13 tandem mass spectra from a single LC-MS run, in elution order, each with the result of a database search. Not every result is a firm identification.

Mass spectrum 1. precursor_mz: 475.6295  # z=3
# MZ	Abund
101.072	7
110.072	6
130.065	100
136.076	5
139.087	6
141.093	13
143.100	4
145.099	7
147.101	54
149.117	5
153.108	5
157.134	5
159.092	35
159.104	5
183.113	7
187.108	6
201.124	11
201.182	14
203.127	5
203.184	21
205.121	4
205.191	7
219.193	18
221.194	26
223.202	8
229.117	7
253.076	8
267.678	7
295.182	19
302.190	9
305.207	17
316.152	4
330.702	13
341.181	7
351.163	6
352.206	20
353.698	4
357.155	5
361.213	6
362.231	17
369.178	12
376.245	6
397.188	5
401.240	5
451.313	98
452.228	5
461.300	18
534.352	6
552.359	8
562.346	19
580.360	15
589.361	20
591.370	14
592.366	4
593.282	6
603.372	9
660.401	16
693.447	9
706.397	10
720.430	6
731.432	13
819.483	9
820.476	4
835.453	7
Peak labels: 451.313 [y(1)], 580.360 [y(2)], 693.447 [y(3)], 362.231 [b(1)], 461.300 [b(2)], 589.361 [b(3)], 660.401 [b(4)], 731.432 [b(5)], 562.346 [y(2)-H2O], 101.072 [immonium Q]
Assignment: (+304.21)-GVQAALEK(+304.21) at M+1
Posterior probability: 99%
Next best: none in contention

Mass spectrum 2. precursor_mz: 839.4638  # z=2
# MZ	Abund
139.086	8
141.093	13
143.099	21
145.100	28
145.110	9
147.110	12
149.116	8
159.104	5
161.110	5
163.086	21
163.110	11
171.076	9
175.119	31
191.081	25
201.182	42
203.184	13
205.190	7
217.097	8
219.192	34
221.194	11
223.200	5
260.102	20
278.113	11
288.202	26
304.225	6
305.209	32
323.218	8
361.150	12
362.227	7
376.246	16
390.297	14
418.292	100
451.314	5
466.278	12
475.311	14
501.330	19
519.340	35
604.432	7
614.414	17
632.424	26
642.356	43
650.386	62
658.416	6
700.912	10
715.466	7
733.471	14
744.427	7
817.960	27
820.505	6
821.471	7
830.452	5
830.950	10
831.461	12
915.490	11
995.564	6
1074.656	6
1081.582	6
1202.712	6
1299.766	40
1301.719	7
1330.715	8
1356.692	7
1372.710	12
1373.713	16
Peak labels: 175.119 [y(1)], 915.490 [y(9)], 376.246 [b(1)], 642.356 [y(6)-H2O], 744.427 [b(5)-H2O], 830.452 [precursor-NH3^2], 830.950 [precursor-NH3^2 isotope]
Assignment: (+304.21)-AASLDASPSSLPTR at M+1
Posterior probability: 30%
Next best: anything else [70%]

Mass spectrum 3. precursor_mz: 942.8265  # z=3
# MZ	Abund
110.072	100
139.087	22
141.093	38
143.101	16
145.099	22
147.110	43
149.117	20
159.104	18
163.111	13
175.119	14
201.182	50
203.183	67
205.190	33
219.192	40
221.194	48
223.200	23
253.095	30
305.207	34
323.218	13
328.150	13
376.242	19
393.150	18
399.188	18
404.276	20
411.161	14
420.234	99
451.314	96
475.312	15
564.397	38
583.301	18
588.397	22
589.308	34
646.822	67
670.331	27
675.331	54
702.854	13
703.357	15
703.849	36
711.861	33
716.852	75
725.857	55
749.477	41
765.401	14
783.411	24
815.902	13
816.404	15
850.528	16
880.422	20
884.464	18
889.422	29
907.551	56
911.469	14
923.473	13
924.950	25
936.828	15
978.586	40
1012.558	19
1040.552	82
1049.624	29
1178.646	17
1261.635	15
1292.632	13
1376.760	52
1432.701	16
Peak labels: 451.314 [y(1)], 564.397 [y(2)], 749.477 [y(4)], 850.528 [y(5)], 907.551 [y(6)], 978.586 [y(7)], 1049.624 [y(8)], 1178.646 [y(9)], 1376.760 [y(11)], 420.234 [b(1)], 583.301 [b(2)], 670.331 [b(3)], 783.411 [b(4)], 884.464 [b(5)], 1040.552 [b(7)], 589.308 [b(8)^2], 1292.632 [b(9)], 646.822 [b(9)^2], 675.331 [b(10)^2], 725.857 [b(11)^2], 889.422 [b(14)^2], 924.950 [b(15)^2], 765.401 [b(4)-H2O], 923.473 [b(6)-H2O], 1432.701 [b(11)-H2O], 716.852 [b(11)-H2O^2], 815.902 [b(13)-H2O^2], 880.422 [b(14)-H2O^2], 1012.558 [a(7)], 936.828 [precursor-H2O^3], 328.150 [int. PTE], 399.188 [int. PTEA], 411.161 [int. HDGT], 110.072 [immonium H], 816.404 [b(13)-H2O^2 isotope]
Assignment: (+304.21)-DYSLTGVHDGTPTEAAGTGQLK(+304.21)
Posterior probability: 99%
Next best: none in contention

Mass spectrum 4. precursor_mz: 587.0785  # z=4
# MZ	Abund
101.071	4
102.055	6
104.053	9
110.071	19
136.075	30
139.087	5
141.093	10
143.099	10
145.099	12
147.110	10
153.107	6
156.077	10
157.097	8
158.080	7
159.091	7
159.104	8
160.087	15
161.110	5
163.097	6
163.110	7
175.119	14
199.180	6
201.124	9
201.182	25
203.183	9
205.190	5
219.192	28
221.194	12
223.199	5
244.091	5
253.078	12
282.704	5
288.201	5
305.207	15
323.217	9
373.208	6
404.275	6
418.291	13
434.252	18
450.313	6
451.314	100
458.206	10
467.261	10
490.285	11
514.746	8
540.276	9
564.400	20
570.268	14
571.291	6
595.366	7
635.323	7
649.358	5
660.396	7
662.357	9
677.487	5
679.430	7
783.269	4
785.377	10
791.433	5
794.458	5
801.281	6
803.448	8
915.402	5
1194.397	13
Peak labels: 451.314 [y(1)], 564.400 [y(2)], 282.704 [y(2)^2], 677.487 [y(3)], 915.402 [b(5)], 458.206 [b(5)^2], 514.746 [b(6)^2], 571.291 [b(7)^2], 635.323 [b(8)^2], 785.377 [b(11)^2], 101.071 [immonium Q], 102.055 [immonium E], 110.071 [immonium H]
Assignment: (+304.21)-N(+0.98)DENHIIQQDGVLIK(+304.21)
Posterior probability: 50%
Next best: (+304.21)-NDEN(+0.98)HIIQQDGVLIK(+304.21) [45%]
These differ only in where the modification sits.

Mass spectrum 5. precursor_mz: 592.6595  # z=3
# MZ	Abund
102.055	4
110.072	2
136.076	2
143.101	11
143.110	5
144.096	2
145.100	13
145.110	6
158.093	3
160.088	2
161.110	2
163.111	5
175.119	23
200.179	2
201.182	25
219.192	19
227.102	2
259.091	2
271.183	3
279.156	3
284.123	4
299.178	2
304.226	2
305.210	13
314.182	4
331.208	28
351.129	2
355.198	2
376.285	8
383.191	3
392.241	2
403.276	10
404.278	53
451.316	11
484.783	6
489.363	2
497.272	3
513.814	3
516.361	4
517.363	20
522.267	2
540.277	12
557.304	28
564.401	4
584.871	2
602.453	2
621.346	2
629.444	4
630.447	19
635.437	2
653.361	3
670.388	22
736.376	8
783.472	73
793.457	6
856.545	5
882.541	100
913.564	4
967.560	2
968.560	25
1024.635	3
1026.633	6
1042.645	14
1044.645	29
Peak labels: 451.316 [y(1)], 564.401 [y(2)], 635.437 [y(3)], 392.241 [b(1)], 621.346 [b(3)], 736.376 [b(4)], 102.055 [immonium E], 305.210 [intact tag]
Assignment: (+304.21)-STQDFEEALK(+304.21)
Posterior probability: 75%
Next best: anything else [25%]

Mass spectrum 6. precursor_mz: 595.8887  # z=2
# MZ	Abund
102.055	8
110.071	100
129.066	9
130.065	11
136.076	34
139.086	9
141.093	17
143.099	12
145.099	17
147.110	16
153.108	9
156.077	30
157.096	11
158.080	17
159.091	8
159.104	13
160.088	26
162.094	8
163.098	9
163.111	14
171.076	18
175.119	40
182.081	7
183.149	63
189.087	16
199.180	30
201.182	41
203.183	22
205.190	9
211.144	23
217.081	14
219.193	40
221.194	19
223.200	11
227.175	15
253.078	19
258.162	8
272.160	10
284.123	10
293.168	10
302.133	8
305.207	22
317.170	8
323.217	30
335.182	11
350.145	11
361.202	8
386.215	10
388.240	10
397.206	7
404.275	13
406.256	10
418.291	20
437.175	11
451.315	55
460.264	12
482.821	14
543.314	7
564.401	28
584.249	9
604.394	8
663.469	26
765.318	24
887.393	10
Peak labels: 451.315 [y(1)], 564.401 [y(2)], 663.469 [y(3)], 227.175 [b(2)], 199.180 [a(2)]
Assignment: LLDSVVIK(+304.21)
Posterior probability: 60%
Next best: anything else [40%]

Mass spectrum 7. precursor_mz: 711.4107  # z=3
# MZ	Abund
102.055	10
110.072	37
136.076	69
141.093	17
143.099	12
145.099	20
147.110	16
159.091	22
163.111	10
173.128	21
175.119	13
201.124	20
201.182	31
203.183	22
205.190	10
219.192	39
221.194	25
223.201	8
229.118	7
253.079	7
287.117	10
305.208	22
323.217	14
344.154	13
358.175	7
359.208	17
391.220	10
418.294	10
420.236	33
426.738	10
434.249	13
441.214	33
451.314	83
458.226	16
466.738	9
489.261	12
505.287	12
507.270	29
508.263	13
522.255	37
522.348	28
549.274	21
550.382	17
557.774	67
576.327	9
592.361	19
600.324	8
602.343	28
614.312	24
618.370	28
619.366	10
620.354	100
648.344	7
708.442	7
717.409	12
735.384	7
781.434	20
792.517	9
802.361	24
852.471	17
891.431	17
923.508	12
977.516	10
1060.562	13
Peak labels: 451.314 [y(1)], 550.382 [y(2)], 792.517 [y(4)], 434.249 [b(1)], 505.287 [b(2)], 576.327 [b(3)], 458.226 [b(6)^2], 522.255 [b(7)^2], 557.774 [b(8)^2], 614.312 [b(9)^2], 735.384 [b(11)^2], 102.055 [immonium E], 110.072 [immonium H]
Assignment: (+304.21)-EAAHSN(+0.98)QALIELVK(+304.21)
Posterior probability: 95%
Next best: none in contention

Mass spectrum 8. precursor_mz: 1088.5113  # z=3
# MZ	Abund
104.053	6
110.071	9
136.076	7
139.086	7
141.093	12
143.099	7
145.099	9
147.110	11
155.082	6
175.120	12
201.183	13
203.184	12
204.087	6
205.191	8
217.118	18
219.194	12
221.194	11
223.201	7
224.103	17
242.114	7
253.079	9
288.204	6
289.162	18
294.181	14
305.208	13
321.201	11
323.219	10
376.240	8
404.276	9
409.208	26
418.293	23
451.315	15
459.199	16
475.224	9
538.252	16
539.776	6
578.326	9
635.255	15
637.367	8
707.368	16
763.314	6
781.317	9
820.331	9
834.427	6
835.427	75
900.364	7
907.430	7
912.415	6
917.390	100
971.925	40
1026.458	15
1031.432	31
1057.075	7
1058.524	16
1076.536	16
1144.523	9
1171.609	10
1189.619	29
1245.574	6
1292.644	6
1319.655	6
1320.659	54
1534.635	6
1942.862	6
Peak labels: 175.120 [y(1)], 289.162 [y(3)], 475.224 [y(5)], 635.255 [y(6)], 763.314 [y(7)], 820.331 [y(8)], 917.390 [y(9)], 459.199 [y(9)^2], 1031.432 [y(10)], 1144.523 [y(11)], 1245.574 [y(12)], 1534.635 [y(14)], 971.925 [y(18)^2], 418.293 [b(1)], 578.326 [b(2)], 707.368 [b(3)], 835.427 [b(4)], 1076.536 [b(7)], 1189.619 [b(8)], 1320.659 [b(9)], 900.364 [y(9)-NH3], 1058.524 [b(7)-H2O], 1171.609 [b(8)-H2O], 155.082 [int. PG], 224.103 [int. PGS-H2O], 242.114 [int. PGS], 294.181 [int. PPV], 409.208 [int. PPVD], 538.252 [int. PPVDE], 104.053 [immonium M]
Assignment: (+304.21)-LC(+57.02)EQPGSLMPPVDEC(+57.02)TLNPGQC(+57.02)GEGGR at M+1
Posterior probability: 90%
Next best: none in contention

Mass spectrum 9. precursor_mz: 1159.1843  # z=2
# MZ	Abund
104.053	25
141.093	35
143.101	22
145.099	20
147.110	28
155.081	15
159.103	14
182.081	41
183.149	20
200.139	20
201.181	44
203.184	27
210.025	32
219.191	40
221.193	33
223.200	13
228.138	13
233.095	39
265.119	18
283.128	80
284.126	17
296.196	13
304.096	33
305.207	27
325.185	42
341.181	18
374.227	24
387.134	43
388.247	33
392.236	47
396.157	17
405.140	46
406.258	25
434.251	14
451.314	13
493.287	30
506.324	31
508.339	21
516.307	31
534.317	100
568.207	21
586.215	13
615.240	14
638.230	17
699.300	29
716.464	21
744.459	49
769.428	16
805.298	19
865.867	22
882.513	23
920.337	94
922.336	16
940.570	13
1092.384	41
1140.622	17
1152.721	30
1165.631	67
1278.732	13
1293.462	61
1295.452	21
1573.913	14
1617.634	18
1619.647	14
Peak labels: 451.314 [y(1)], 508.339 [y(2)], 769.428 [y(5)], 882.513 [y(6)], 1165.631 [y(9)], 1278.732 [y(10)], 1573.913 [y(13)], 406.258 [b(1)], 534.317 [b(2)], 744.459 [b(4)], 940.570 [b(6)], 1152.721 [b(8)], 516.307 [b(2)-H2O], 506.324 [a(2)], 296.196 [int. PVV]
Assignment: (+304.21)-TQPLPVVLPADLSSSGK(+304.21)
Posterior probability: 99%
Next best: none in contention

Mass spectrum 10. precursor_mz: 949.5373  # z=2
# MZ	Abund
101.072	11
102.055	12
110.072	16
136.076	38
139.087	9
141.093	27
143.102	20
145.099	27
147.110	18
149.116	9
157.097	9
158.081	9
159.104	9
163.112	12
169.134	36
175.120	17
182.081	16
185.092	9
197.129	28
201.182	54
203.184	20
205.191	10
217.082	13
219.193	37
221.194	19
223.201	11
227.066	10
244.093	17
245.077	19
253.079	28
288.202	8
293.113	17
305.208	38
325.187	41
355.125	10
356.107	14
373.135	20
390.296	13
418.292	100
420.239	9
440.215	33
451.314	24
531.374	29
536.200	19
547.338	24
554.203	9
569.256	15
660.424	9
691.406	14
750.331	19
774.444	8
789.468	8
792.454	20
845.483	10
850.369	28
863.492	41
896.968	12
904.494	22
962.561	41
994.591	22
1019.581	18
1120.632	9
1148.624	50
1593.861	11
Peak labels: 994.591 [y(6)], 418.292 [b(1)], 547.338 [b(2)], 660.424 [b(3)], 789.468 [b(4)], 904.494 [b(5)], 390.296 [a(1)], 102.055 [immonium E]
Assignment: (+304.21)-IELEDGPLK(+304.21)EF
Posterior probability: 50%
Next best: anything else [50%]

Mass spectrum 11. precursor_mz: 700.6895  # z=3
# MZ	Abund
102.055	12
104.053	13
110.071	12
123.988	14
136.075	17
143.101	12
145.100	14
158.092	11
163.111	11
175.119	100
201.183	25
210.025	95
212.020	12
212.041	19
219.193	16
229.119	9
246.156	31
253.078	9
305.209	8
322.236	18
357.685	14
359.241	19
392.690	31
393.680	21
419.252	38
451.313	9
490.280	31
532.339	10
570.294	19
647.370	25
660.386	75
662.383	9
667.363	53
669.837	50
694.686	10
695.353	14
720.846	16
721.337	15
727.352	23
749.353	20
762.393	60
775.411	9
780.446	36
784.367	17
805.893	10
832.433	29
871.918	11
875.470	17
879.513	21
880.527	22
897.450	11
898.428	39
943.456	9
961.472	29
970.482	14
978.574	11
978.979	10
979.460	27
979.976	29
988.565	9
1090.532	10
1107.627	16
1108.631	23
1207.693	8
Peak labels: nothing assigned
Assignment: none found

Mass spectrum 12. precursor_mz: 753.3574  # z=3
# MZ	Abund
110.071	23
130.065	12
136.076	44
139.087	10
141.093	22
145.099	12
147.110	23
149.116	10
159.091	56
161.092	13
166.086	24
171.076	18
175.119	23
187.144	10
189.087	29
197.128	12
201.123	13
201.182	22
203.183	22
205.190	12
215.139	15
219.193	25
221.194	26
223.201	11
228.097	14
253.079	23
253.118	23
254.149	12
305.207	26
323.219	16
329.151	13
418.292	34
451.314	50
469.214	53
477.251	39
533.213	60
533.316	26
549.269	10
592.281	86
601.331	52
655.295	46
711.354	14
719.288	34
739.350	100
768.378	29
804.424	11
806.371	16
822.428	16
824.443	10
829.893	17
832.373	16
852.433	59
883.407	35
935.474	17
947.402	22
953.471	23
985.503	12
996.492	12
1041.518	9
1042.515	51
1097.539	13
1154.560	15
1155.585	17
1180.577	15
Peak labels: 175.119 [y(1)], 329.151 [y(3)], 533.213 [y(5)], 719.288 [y(6)], 832.373 [y(7)], 947.402 [y(8)], 477.251 [b(2)], 592.281 [b(3)], 739.350 [b(4)], 852.433 [b(5)], 953.471 [b(6)], 1097.539 [b(8)], 469.214 [y(5)-CH4SO], 768.378 [y(7)-CH4SO], 935.474 [b(6)-H2O], 1180.577 [b(9)-H2O], 711.354 [a(4)], 824.443 [a(5)], 159.091 [immonium W]
Assignment: (+304.21)-GDDFLTSGTLDLWGM(+15.99)N(-17.03)GR
Posterior probability: 70%
Next best: anything else [30%]

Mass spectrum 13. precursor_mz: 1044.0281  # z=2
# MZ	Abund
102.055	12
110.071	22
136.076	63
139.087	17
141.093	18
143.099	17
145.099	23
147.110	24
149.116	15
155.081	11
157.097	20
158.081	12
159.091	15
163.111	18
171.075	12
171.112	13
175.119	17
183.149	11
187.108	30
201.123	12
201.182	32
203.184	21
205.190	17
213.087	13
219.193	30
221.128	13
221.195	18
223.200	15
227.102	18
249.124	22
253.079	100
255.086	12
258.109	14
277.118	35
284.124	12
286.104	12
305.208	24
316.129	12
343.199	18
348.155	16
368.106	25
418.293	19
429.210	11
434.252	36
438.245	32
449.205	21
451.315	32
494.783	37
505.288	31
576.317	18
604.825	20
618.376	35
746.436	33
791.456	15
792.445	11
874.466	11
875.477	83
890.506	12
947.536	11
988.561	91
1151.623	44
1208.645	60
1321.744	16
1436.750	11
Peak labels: 187.108 [y(2)], 434.252 [b(1)], 505.288 [b(2)], 618.376 [b(3)], 746.436 [b(4)], 875.477 [b(5)], 988.561 [b(6)], 1151.623 [b(7)], 1208.645 [b(8)], 1436.750 [b(10)], 348.155 [int. FEA], 449.205 [int. YGID], 102.055 [immonium E], 136.076 [immonium Y]
Assignment: (+304.21)-EAIQELYGIDSTFEAP
Posterior probability: 99%
Next best: none in contention

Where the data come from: Derived from Penaeus vannamei. The sample: material: hepatopancreas; treatment: white spot syndrome virus infection; time: 12 h post infection. The protein sample was treated with trypsin for digestion. MS instrument: Q Exactive HF.